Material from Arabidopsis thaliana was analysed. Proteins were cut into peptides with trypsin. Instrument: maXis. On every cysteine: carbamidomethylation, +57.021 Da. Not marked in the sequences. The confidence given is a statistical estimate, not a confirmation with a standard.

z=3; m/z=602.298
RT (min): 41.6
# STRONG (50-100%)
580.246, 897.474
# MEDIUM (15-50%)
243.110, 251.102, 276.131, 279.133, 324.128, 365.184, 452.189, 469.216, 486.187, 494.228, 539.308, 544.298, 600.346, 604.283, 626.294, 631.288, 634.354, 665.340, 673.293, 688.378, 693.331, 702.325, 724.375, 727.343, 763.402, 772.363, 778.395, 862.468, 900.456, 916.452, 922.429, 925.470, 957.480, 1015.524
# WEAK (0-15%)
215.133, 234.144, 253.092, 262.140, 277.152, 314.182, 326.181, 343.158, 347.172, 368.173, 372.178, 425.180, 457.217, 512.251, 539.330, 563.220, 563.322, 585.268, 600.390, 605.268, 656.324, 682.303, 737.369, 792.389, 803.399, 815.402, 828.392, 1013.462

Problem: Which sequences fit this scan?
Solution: QAFQSEVVTLAHSEMK
Conf.: 0.90

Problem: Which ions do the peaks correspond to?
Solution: 347.172 -> b3, 457.217 -> b4-H2O, 494.228 -> y4, 631.288 -> y5, 673.293 -> b6-H2O, 702.325 -> y6, 772.363 -> b7-H2O, 803.399 -> y14++, 815.402 -> y7, 916.452 -> y8, 1015.524 -> y9
Probable co-eluting peptide: DHAQQIVNATTNFMSK (3+, m/z 602.30): 234.144 -> y2, 253.092 -> b2, 324.128 -> b3, 365.184 -> y3, 452.189 -> b4, 512.251 -> y4, 580.246 -> b5, 626.294 -> y5, 693.331 -> b6, 727.343 -> y6, 828.392 -> y7